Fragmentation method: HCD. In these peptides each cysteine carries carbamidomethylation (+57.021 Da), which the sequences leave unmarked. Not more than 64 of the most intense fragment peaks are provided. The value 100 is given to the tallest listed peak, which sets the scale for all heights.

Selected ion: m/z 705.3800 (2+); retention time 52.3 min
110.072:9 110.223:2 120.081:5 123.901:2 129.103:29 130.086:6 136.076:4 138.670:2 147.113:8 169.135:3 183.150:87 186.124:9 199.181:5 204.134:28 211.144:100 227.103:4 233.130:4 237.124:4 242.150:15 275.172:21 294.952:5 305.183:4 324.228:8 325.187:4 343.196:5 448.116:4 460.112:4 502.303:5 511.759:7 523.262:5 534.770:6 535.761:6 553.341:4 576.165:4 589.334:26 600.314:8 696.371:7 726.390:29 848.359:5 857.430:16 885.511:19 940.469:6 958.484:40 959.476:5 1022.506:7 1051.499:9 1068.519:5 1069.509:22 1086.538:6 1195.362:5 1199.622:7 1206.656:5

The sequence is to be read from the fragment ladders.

With m/z 705.3800 and charge 2+, the precursor has a neutral mass of 1408.745 Da.

y ladder (C-terminus first), start = water + proton (19.018):
y1 147.113: +128.095 = K
y2 204.134: +57.021 = G
y3 275.172: +71.038 = A
y5 502.303: +227.131 = a gap (could be A + R, or L/I + N, or Q + V, in either order)
y6 589.334: +87.031 = S
y7 726.390: +137.056 = H
y8 857.430: +131.040 = M
y9 958.484: +101.054 = T
y10 1086.538: +128.054 = Q
y11 1199.622: +113.084 = L/I
From: last y ion; to: whole peptide (MH+); difference: 210.13 = a gap (could be L/I + P, in either order)

b-ion ladder, read starting at the N-terminus, from a single proton (1.007):
b2 211.144: +210.137 = a gap (could be L/I + P, in either order)
b3 324.228: +113.084 = L/I
b5 553.341: +229.113 = a gap (could be Q + T, in either order)
b 1022.506: +469.165 = a stretch of undetermined residues

Given the precursor mass, the b ion at 1022.506 and the y ion at 502.303 break bonds that are 114.05 apart: N
Given the precursor mass, the b ion at 1022.506 and the y ion at 275.172 break bonds that are 113.08 apart: L/I

These singly charged ions give only part of the sequence: [210.137]LQTMHSNLAGK. Leu and Ile weigh the same, so both are written L.

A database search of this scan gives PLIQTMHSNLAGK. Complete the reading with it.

- PL: calculated 210.137, observed 210.137
Whole peptide: calculated 1408.750 Da, measured 1408.745.

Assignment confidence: 99%
Matched peaks:
ion	m/z
Imm-H	110.072
y(1)-H2O	129.103
y(1)-NH3	130.086
y(1)	147.113
a(2)	183.150
y(2)-H2O	186.124
y(2)	204.134
b(2)	211.144
internal IQ	242.150
y(3)	275.172
b(3)	324.228
internal IQT-H2O	325.187
internal IQT	343.196
y(5)	502.303
b(9)++	511.759
y(10)-H2O++	534.770
b(5)	553.341
y(6)	589.334
y(11)++	600.314
prec-H2O++	696.371
y(7)	726.390
y(8)	857.430
y(9)-H2O	940.469
y(9)	958.484
b(9)	1022.506
y(10)-H2O	1068.519
y(10)-NH3	1069.509
y(10)	1086.538
y(11)	1199.622